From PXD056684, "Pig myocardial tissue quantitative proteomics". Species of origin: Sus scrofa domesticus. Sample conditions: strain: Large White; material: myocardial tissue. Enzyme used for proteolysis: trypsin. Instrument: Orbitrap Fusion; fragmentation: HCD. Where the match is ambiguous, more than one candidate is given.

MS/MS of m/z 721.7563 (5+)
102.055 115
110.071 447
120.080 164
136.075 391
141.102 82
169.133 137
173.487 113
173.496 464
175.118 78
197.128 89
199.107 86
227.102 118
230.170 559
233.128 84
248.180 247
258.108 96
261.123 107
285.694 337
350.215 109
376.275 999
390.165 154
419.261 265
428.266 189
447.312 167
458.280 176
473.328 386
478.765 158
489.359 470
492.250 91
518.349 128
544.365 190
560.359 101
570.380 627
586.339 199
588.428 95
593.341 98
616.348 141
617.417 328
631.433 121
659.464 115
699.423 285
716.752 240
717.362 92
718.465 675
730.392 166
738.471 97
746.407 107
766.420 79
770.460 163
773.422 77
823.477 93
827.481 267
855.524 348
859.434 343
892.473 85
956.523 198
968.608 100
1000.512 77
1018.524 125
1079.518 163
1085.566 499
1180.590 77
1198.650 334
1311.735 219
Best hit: (tmt)-VSAENEYGVGEPYEMPEPMVATEQPAPPK(tmt) [0.90]
Chemical formula: C154[13C]8H248N34[15N]2O52S2
Monoisotopic mass: 3603.7519 Da
Mass error: -1.9 ppm
Matched intensity: 32%
Neutral mass: 3603.745 Da
Residues whose order the peaks leave open: V1-E4, Y7-G8, V9-Q24, P25-A26
Annotated peaks:
immonium E: 102.055
immonium Y: 136.075
whole tag: 230.170
y3++: 285.694
y1: 376.275
int(EPY): 390.165
y2: 473.328
y3: 570.380
b4: 616.348
b5: 730.392
y5: 738.471
b6: 859.434
b8: 1079.518